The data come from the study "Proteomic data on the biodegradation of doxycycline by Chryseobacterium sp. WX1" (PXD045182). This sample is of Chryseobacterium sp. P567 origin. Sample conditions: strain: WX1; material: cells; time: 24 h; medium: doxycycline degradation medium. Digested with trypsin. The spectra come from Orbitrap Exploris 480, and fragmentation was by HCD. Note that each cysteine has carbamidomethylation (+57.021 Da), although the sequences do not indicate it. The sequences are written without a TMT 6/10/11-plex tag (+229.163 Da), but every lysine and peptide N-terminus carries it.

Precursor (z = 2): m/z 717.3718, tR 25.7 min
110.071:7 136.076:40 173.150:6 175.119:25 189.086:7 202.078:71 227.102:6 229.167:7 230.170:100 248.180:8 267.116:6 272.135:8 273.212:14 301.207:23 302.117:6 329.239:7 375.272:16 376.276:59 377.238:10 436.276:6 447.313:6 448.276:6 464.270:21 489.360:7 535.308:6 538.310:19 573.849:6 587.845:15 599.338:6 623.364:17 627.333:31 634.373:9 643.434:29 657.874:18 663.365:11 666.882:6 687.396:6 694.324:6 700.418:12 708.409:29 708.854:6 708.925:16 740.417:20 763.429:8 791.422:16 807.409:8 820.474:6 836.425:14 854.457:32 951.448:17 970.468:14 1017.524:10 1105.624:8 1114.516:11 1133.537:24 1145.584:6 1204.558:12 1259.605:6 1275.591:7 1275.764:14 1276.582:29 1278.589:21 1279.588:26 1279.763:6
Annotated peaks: 175.119 [y1 +R], 694.324 [y5], 807.409 [y6 +L], 970.468 [y7 +Y], 1133.537 [y8 +Y], 301.207 [b1 +A], 464.270 [b2 +Y], 627.333 [b3 +Y], 740.417 [b4 +L], 854.457 [b5 +N], 1017.524 [b6 +Y], 1145.584 [b7 +Q], 272.135 [y2-17], 273.212 [a1], 436.276 [a2], 599.338 [a3], 708.854 [prec-17^2], 136.076 [Imm-Y], 230.170 [intact tag]
Possible identities:
* AYYLNYQNR: almost certain, 99%
PTMs: only the fixed ones
Calculated mass: 1432.7302 Da
Explained intensity: 39%
Bond coverage: 8 of 8
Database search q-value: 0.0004
Precursor neutral mass: 1432.729 Da
Specificity: one end was not made by the enzyme
Residues the ladder does not order: none